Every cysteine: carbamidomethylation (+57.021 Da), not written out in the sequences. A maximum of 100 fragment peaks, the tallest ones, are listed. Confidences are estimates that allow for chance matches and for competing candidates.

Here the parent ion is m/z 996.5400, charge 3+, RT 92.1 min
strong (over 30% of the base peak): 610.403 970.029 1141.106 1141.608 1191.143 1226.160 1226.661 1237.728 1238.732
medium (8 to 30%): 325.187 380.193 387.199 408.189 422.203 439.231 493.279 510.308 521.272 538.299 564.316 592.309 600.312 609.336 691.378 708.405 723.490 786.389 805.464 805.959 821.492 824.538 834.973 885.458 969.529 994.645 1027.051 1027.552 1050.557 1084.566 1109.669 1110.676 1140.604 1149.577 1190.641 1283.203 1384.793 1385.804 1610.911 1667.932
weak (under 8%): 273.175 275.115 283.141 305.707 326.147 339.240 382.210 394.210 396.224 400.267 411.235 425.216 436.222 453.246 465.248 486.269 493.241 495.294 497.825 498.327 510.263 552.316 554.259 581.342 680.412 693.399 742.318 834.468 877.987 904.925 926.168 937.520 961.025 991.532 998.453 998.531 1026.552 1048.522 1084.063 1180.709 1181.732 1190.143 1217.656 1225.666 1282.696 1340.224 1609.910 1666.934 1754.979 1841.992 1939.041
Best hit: VGGPNLAVIDNPSSGPQFGADGLTIPLKPR - confident
Chemical formula: C133H215N37O41 | Monoisotopic mass: 2986.5876 Da | Precursor error: +3.5 ppm | Matched intensity: 47% | Backbone bonds with an ion: 18 of 29 | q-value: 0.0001 | Protein match: Uncharacterized protein (CHLRE_10g446500v5, A8HZ83) | Species: Chlamydomonas reinhardtii | Observed mass: 2986.598 Da
Peak labels:
| m/z | ion |
|---|---|
| 400.267 | y3 +KPR |
| 610.403 | y5 +PL |
| 305.707 | y5^2+ |
| 723.490 | y6 +I |
| 824.538 | y7 +T |
| 994.645 | y9 +GL |
| 497.825 | y9^2+ |
| 1109.669 | y10 +D |
| 1180.709 | y11 +A |
| 1237.728 | y12 +G |
| 1384.793 | y13 +F |
| 1609.910 | y15 +PQ |
| 805.464 | y15^2+ |
| 1666.934 | y16 +G |
| 969.529 | y19^2+ +PSS |
| 1026.552 | y20^2+ +N |
| 1084.063 | y21^2+ +D |
| 1140.604 | y22^2+ +I |
| 1190.143 | y23^2+ +V |
| 1225.666 | y24^2+ +A |
| 425.216 | b5 |
| 538.299 | b6 +L |
| 609.336 | b7 +A |
| 708.405 | b8 +V |
| 821.492 | b9 +I |
| 1050.557 | b11 +DN |
| 408.189 | b5-NH3 |
| 521.272 | b6-NH3 |
| 592.309 | b7-NH3 |
| 691.378 | b8-NH3 |
| 510.308 | a6 |
| 581.342 | a7 |
| 680.412 | a8 |
| 283.141 | int. GPQ |
| 325.187 | int. PNL |
| 326.147 | int. GGPN |
| 339.240 | int. PLK |
| 382.210 | int. GPNL |
| 396.224 | int. PNLA |
| 495.294 | int. PNLAV |
| 554.259 | int. PSSGPQ |
| 498.327 | y9^2+ isotope |
| 805.959 | y15^2+ isotope |
| 1110.676 | y10 isotope |
| 1238.732 | y12 isotope |
| 1610.911 | y15 isotope |

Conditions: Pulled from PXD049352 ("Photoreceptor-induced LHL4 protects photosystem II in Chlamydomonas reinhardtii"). The sample comes from Chlamydomonas reinhardtii. The study examines how the LHC-like protein LHL4, induced by UV-B and blue light photoreceptor signalling in Chlamydomonas reinhardtii, protects photosystem II under light stress. Crosslinking mass spectrometry was applied to LHL4-containing blue native gel bands from thylakoids to map its interaction with monomeric photosystem II core complexes. Digested with trypsin. The spectra were recorded on Orbitrap Exploris 480.